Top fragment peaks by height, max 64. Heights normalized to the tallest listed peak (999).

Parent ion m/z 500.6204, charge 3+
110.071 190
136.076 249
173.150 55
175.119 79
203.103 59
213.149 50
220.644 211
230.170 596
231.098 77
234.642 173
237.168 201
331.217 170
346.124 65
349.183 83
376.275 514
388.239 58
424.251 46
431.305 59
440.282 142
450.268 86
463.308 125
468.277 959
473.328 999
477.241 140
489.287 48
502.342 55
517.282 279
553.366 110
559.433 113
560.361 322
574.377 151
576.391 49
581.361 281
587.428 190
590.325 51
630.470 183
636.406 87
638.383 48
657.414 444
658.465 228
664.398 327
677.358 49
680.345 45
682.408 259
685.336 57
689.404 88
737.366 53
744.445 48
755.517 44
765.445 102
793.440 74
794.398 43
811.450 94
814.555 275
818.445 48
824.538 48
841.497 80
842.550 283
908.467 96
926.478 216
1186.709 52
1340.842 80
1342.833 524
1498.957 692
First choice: (+229.16)-THLTEDTPK(+229.16), 0.99
Mods: a TMT 6/10/11-plex tag on the N-terminus and a TMT 6/10/11-plex tag on K9
Theoretical neutral mass: 1498.8397 Da
Share of listed intensity explained: 51%
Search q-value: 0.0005
Protein's organism: Homo sapiens
Observed mass: 1498.839 Da
Order not shown by the fragments: none
Labelled peaks:
376.275 → y1
473.328 → y2
237.168 → y2++
574.377 → y3
689.404 → y4
818.445 → y5
331.217 → b1
468.277 → b2
234.642 → b2++
581.361 → b3
682.408 → b4
811.450 → b5
926.478 → b6
450.268 → b2-H2O
664.398 → b4-H2O
793.440 → b5-H2O
908.467 → b6-H2O
440.282 → a2
553.366 → a3
203.103 → internal TE-CO
231.098 → internal TE
346.124 → internal TED
110.071 → imm. H
230.170 → whole tag

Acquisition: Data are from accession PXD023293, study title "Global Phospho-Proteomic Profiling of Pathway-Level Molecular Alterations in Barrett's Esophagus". The sample was prepared from Homo sapiens. The protein sample was treated with trypsin for digestion. Spectrometer: Q Exactive HF-X. Processing: isotope clusters collapsed and converted to charge 1; other peaks left as measured.